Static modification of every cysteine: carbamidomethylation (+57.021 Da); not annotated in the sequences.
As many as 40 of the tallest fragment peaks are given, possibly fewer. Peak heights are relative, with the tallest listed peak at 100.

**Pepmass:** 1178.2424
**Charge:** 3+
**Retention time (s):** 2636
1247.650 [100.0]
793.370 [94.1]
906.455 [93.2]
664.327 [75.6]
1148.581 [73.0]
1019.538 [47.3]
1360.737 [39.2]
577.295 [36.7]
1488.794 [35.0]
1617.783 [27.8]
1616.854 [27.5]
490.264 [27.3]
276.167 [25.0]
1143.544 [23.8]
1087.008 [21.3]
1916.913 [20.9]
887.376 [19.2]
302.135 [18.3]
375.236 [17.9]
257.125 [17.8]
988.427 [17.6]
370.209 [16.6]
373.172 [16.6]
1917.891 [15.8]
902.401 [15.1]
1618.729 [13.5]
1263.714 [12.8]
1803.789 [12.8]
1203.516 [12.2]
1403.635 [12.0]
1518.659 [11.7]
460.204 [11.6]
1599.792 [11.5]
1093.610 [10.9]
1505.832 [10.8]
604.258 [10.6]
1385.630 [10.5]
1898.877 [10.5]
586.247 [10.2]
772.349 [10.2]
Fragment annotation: y2 +TR (276.167); y3 +V (375.236); y4 +D (490.264); y5 +S (577.295); y6 +S (664.327); y7 +E (793.370); y8 +L (906.455); y9 +I (1019.538); y10 +E (1148.581); y11 +V (1247.650); y12 +I (1360.737); y13 +Q (1488.794); y14 +Q (1616.854); b3 +TEA (302.135); b4 +A (373.172); b5 +S (460.204); b7 +SG (604.258); b9 +PA (772.349); b10 +D (887.376); b11 +T (988.427); b14 +GGT (1203.516); b16 +SL (1403.635); b17 +D (1518.659); b20 +VDA (1803.789); b7-H2O (586.247); b16-H2O (1385.630); b21-H2O (1898.877); int QQ (257.125); int LQQ (370.209)
Peptide: TEAASSGPADTGGTSLDVDALQQIVEILESSDVTR
Confidence: 99%
PTMs: none
Elemental formula: C146H242N40O61
Precursor mass error: -0.3 ppm
Cleavages seen: 24 of 34
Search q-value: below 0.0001
Protein: Biotin carboxyl carrier protein of acetyl-CoA carboxylase (accB, Q1D0B8)
Protein positions: 16-50
Observed mass: 3531.705 Da

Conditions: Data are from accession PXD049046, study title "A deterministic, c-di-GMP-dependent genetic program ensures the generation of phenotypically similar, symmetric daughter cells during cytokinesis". Species sampled: Myxococcus xanthus. Recorded for this sample: material: cells; treatment: biotin 100 µM and cephalexin 35 µg/ml; time: 4 h; medium: 1% CTT liquid medium; extract: streptavidin enrichment of biotinylated proteins, on-bead tryptic digest. Digestion: trypsin. Acquisition: HCD on Orbitrap Exploris 480.